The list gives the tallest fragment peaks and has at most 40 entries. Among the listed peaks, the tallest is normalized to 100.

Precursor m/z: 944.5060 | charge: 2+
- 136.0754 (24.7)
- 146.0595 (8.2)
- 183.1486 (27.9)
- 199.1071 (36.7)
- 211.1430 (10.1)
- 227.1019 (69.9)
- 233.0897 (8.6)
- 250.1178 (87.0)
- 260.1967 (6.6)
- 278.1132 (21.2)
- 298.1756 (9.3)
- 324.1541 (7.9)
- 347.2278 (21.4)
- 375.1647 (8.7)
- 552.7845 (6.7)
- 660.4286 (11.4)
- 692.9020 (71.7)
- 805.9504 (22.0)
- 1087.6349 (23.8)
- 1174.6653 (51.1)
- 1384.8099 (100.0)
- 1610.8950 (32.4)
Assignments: 1384.8099 is y13, 250.1178 is a2, 692.9020 is y13²⁺, 227.1019 is int(PE), 1174.6653 is y11, 199.1071 is int(PE-CO), 1610.8950 is y15, 183.1486 is int(PL-CO), 136.0754 is imm. Y, 1087.6349 is y10, 805.9504 is y15²⁺, 347.2278 is y3, 278.1132 is b2, 660.4286 is y6, 211.1430 is int(PL), 298.1756 is int(PLS), 375.1647 is b3, 324.1541 is int(PEP), 260.1967 is y2
Candidate sequences:
- NYPEPLSGEQLSLLSIK, probability 0.99
Chemical formula: C85H138N20O28; Monoisotopic mass: 1886.9989 Da; Protein: Ribosome biogenesis ATPase RIX7 (RIX7, Q07844); Position in protein: 488-504; Protein's organism: Saccharomyces cerevisiae; Residues whose order the peaks leave open: N1-Y2, P5-L6, G8-L11, S12-L14, I16-K17

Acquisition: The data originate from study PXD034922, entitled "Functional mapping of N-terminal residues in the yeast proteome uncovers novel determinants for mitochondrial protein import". Organism(s): Saccharomyces cerevisiae. Experimental condition: strain: BY4741; material: cells; genotype: ARD1-protein A tagged; treatment: bait Ard1p (NatA); extract: IgG affinity purification of translating ribosomes (sel-TRAP). The digestion used trypsin. Fragmentation by HCD; spectra measured on Q Exactive.